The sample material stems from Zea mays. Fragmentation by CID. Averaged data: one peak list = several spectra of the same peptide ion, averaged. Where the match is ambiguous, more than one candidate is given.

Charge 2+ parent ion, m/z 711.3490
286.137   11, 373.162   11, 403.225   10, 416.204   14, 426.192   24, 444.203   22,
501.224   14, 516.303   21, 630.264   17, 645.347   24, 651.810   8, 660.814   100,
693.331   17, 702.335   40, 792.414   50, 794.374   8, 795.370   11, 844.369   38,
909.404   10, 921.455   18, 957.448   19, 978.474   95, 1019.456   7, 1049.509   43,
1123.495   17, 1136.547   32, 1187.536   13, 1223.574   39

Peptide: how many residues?
A total of 13 residues.

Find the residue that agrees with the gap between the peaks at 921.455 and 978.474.
Gap 57.019: glycine (G), residue mass 57.021.

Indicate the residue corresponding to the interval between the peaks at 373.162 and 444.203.
The peaks are 71.041 apart, matching alanine (A) with residue mass 71.037.

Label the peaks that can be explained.
mz,ion
403.225,y3
516.303,y4
645.347,y5
792.414,y6
921.455,y7
978.474,y8
1049.509,y9
1136.547,y10
1223.574,y11
660.814,y12^2+
286.137,b3
373.162,b4
444.203,b5
501.224,b6
630.264,b7
1019.456,b10
651.810,y12-H2O^2+
426.192,b5-H2O
416.204,a5
702.335,parent-H2O^2+

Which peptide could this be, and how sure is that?
TPSSAGEFELVER (very strong, 99%)

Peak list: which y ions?
y3, y4, y5, y6, y7, y8, y9, y10, y11 and y12.

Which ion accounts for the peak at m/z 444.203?
The m/z 444.203 peak is b5, meaning the first 5 residues (TPSSA), charge 1+.

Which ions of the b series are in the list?
b3, b4, b5, b6, b7 and b10.